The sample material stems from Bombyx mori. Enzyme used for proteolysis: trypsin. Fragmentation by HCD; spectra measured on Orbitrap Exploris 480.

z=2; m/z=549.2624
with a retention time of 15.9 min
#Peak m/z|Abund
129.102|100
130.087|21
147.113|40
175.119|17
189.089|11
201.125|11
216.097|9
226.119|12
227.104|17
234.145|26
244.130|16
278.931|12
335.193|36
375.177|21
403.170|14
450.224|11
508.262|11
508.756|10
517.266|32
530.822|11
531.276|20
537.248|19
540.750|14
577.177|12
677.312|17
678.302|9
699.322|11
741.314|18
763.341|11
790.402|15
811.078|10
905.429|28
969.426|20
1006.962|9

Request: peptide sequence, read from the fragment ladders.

The precursor, m/z 549.2624 with charge state 2+, has neutral mass 1096.510 Da.

y ions in order from the C-terminus, measured from water plus a proton (19.018):
y1 147.113: +128.095 = K
y2 234.145: +87.032 = S
y3 335.193: +101.048 = T
y4 450.224: +115.031 = tentatively D
y5 537.248: +87.024 = S
y7 741.314: +204.066 = a gap that may be G + M(+15.99) (this step gives no order)
y9 969.426: +228.112 = a gap that may be D + L/I, or E + V, or M + P (this step gives no order)
Remaining mass between the last y ion and MH+: 128.09 = K

The b-ion series, read from the N-terminus, with a start of 1.007 (one proton):
b2 244.130: +243.123 = a gap that may be D + K, or R + S (this step gives no order)
b? 763.341: +519.211 = an unresolved gap
Beyond the last b ion, up to the whole peptide (MH+, less water): 316.17 = an unresolved gap

Across the two ladders, b 244.130 to the complement of y 969.426: 115.03 = D
Across the two ladders, b 244.130 to the complement of y 741.314: 113.08 = L/I

What the steps support is KDL[204.066 Da]S[115.031 Da]TSK; they leave the rest open. L is written for L/I.

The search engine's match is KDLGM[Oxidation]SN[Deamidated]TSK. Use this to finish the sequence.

Gap 204.066 -> GM[Oxidation] (204.057)
Gap 115.031 -> N[Deamidated] (115.027)
The peptide's calculated mass is 1096.507 Da.

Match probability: 99%
Peaks accounted for:
129.102 → y(1)-H2O
130.087 → y(1)-NH3
147.113 → y(1)
189.089 → int. TS
226.119 → b(2)-H2O
227.104 → b(2)-NH3
234.145 → y(2)
244.130 → b(2)
335.193 → y(3)
450.224 → y(4)
517.266 → parent-CH4SO²⁺
537.248 → y(5)
540.750 → parent-NH3²⁺
677.312 → y(7)-CH4SO
741.314 → y(7)
763.341 → b(7)
790.402 → y(8)-CH4SO
905.429 → y(9)-CH4SO
969.426 → y(9)